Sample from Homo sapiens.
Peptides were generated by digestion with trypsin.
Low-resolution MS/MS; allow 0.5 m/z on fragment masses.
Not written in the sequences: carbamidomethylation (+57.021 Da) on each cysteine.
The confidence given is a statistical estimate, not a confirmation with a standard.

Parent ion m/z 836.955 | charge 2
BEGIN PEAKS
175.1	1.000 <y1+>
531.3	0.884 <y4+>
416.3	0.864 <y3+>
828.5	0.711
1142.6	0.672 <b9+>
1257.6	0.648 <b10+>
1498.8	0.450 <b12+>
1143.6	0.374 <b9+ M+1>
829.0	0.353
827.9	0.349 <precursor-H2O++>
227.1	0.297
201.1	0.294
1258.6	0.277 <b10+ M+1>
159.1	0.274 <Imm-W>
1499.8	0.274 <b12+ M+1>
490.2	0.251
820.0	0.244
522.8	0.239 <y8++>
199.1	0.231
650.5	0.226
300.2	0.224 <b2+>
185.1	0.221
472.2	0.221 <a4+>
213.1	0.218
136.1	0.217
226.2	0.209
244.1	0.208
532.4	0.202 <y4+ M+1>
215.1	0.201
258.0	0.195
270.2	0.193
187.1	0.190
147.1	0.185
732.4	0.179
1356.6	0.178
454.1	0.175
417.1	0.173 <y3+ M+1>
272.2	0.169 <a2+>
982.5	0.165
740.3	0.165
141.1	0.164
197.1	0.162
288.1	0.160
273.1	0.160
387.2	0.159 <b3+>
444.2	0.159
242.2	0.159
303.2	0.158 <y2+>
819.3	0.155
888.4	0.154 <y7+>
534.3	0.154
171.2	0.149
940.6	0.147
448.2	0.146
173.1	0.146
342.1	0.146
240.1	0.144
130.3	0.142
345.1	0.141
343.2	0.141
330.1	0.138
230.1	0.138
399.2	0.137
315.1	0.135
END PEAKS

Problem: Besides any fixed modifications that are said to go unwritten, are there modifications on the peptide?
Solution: None to report.

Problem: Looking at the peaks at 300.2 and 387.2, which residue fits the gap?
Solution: A gap of 87.0 fits serine (S), residue mass 87.0.

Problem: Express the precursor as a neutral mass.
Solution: Evaluating 2 × (m/z − 1.00728) gives 1671.895 Da.

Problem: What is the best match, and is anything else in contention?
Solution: LWSLERELDDLKR
Certainty: secure, 99%

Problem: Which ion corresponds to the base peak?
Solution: The peak at m/z 175.1 is assigned to y1+, which represents the last residue (R), charge 1+.

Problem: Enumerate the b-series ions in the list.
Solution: b2, b3, b9, b10 and b12.

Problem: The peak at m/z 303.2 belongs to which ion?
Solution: The m/z 303.2 peak is y2+, meaning the last 2 residues (KR), charge 1+.